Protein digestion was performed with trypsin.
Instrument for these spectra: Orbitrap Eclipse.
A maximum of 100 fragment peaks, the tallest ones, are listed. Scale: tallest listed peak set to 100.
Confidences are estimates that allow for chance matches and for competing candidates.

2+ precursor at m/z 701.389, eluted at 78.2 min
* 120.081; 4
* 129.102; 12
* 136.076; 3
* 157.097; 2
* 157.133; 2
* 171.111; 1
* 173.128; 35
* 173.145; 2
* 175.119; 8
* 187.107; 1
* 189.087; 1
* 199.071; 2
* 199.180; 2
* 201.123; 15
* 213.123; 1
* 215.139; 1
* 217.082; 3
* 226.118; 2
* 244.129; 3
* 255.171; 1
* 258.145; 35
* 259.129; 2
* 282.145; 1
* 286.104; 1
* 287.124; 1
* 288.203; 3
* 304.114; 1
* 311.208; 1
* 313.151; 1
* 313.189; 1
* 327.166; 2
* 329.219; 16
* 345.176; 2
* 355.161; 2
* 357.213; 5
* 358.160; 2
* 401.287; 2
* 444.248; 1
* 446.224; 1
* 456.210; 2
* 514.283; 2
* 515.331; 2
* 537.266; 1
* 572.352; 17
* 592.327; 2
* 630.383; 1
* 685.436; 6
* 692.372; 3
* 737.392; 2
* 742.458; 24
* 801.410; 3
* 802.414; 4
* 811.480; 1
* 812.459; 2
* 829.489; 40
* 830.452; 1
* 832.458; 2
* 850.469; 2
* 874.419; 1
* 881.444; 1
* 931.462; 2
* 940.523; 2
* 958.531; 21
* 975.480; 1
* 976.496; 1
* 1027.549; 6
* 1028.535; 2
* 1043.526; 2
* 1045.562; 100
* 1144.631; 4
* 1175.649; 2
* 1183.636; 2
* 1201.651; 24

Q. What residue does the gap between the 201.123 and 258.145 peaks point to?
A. The gap comes to 57.022. The residue that fits is glycine (G), residue mass 57.021.

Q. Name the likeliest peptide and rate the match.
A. SLGVSESGLGNLIR
P(correct): 0.99
Alternatives: n/a

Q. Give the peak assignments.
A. y10 1045.56, y8 829.49, b3 258.15, a2 173.13, y12 1201.65, y7 742.46, y9 958.53, y5 572.35, a4 329.22, b2 201.12, int. GV-CO 129.10, y1 175.12, y10-H2O 1027.55, y6 685.44, b4 357.21, y11 1144.63, int. GVS 244.13, y2 288.20, int. SE 217.08, y10-NH3 1028.54, y4 515.33, y3 401.29, y8-NH3 812.46, int. SE-H2O 199.07, y9-H2O 940.52, y12-H2O(2+) 592.33, int. GV 157.10, y12-H2O 1183.64, y10-H2O(2+) 514.28, int. GVS-H2O 226.12, b5 444.25, int. SES 304.11, int. SES-H2O 286.10, int. SE-CO 189.09, int. VS 187.11, y8-H2O 811.48, int. LG 171.11